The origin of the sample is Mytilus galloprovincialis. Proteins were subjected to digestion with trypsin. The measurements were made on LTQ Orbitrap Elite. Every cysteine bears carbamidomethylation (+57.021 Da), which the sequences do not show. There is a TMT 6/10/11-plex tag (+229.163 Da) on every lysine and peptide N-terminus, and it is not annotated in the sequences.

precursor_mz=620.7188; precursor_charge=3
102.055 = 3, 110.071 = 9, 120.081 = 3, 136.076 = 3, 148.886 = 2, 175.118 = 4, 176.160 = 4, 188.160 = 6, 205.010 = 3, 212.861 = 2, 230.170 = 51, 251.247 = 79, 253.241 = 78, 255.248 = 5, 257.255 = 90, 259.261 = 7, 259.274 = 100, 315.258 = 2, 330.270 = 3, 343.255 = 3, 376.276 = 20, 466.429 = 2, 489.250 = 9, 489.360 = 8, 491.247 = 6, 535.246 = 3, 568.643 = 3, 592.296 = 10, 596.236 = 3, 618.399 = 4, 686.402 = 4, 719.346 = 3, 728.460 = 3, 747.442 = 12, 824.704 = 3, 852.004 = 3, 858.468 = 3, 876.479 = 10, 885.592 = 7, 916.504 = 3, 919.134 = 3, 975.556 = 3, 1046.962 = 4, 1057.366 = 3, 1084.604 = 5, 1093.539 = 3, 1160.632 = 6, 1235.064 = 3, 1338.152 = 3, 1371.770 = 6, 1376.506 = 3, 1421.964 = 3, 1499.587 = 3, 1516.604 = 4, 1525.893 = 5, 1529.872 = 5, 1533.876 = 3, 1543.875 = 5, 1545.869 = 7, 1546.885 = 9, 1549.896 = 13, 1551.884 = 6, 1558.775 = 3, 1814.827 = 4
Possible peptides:
1. IKGQVEEELK, highly likely, 90%
Modifications: only the fixed ones | Molecular formula: C75[13C]12H149N16[15N]3O24 | Backbone bonds with an ion: 8 of 9 | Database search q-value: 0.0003 | From protein: Protein HTATIP2 (MGAL_10B054759, A0A8B6GB52) | Precursor neutral mass: 1859.135 Da
Annotation:
102.055 = 3 "imm. E", 110.071 = 9 "?", 120.081 = 3 "?", 136.076 = 3 "?", 148.886 = 2 "?", 175.118 = 4 "?", 176.160 = 4 "?", 188.160 = 6 "?", 205.010 = 3 "?", 212.861 = 2 "?", 230.170 = 51 "intact tag", 251.247 = 79 "?", 253.241 = 78 "?", 255.248 = 5 "?", 257.255 = 90 "?", 259.261 = 7 "?", 259.274 = 100 "?", 315.258 = 2 "a1+", 330.270 = 3 "?", 343.255 = 3 "b1+", 376.276 = 20 "y1+", 466.429 = 2 "?", 489.250 = 9 "?", 489.360 = 8 "y2+", 491.247 = 6 "?", 535.246 = 3 "?", 568.643 = 3 "?", 592.296 = 10 "?", 596.236 = 3 "?", 618.399 = 4 "y3+", 686.402 = 4 "b8++", 719.346 = 3 "?", 728.460 = 3 "?", 747.442 = 12 "y4+", 824.704 = 3 "?", 852.004 = 3 "?", 858.468 = 3 "y5-H2O+", 876.479 = 10 "y5+", 885.592 = 7 "b4+", 916.504 = 3 "?", 919.134 = 3 "?", 975.556 = 3 "y6+", 1046.962 = 4 "?", 1057.366 = 3 "?", 1084.604 = 5 "?", 1093.539 = 3 "?", 1160.632 = 6 "y8+", 1235.064 = 3 "?", 1338.152 = 3 "?", 1371.770 = 6 "b8+", 1376.506 = 3 "?", 1421.964 = 3 "?", 1499.587 = 3 "?", 1516.604 = 4 "?", 1525.893 = 5 "?", 1529.872 = 5 "?", 1533.876 = 3 "?", 1543.875 = 5 "?", 1545.869 = 7 "?", 1546.885 = 9 "?", 1549.896 = 13 "?", 1551.884 = 6 "?", 1558.775 = 3 "?", 1814.827 = 4 "?"